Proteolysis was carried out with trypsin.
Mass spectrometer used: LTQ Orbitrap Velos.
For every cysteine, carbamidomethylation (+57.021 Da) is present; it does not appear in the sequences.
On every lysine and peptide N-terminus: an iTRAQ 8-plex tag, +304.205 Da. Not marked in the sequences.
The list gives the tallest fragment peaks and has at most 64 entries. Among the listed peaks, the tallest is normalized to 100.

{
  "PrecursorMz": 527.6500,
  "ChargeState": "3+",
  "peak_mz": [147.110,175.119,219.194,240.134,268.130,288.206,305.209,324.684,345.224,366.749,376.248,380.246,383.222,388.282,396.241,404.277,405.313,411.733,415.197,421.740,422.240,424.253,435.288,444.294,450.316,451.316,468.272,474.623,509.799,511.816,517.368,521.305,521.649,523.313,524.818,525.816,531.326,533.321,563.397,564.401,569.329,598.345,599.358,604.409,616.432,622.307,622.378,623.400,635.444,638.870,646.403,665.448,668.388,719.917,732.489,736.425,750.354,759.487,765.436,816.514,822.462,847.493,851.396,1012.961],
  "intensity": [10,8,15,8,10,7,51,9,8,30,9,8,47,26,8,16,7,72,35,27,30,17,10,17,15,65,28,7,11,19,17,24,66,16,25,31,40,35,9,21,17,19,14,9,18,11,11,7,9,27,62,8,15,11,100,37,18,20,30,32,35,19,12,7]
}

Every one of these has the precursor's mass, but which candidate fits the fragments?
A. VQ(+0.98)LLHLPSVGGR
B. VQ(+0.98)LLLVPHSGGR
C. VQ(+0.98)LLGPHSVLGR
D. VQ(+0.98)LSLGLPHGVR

C = VQ(+0.98)LLGPHSVLGR.

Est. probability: 99%
Fragment matches: 175.12 y1, 345.22 y3, 444.29 y4, 531.33 y5, 668.39 y6, 765.44 y7, 383.22 y7++, 822.46 y8, 411.73 y8++, 468.27 y9++, 524.82 y10++, 404.28 b1, 533.32 b2, 646.40 b3, 759.49 b4, 816.51 b5, 525.82 b7++, 569.33 b8++, 521.65 prec-H2O+++